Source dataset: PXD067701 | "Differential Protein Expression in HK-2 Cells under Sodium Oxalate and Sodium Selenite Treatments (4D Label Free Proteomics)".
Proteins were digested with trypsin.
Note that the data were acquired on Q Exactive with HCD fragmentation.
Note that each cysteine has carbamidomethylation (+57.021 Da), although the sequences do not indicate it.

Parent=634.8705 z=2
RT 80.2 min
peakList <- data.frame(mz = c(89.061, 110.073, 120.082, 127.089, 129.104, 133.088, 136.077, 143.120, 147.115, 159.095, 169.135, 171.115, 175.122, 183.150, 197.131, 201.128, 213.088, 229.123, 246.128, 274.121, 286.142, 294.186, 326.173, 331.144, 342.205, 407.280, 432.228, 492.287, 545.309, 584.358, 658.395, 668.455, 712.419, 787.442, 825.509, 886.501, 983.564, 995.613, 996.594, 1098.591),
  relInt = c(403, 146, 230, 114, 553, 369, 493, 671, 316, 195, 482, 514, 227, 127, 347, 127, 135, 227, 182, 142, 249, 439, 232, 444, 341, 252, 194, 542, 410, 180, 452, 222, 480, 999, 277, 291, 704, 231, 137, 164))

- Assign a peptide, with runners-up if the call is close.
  {"SWGLLGAPIQAR": 0.99}

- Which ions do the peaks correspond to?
  159.095 [imm W], 175.122 [y1+], 246.128 [a2+], 274.121 [b2+], 331.144 [b3+], 584.358 [y5+], 712.419 [y7+], 825.509 [y8+], 995.613 [y10+]

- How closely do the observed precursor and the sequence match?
  The theoretical value, m/z 634.8591, yields a relative error of +17.9 ppm.

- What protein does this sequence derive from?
  Coiled-coil domain-containing protein 22 (CCDC22, O60826), residues 259 to 270.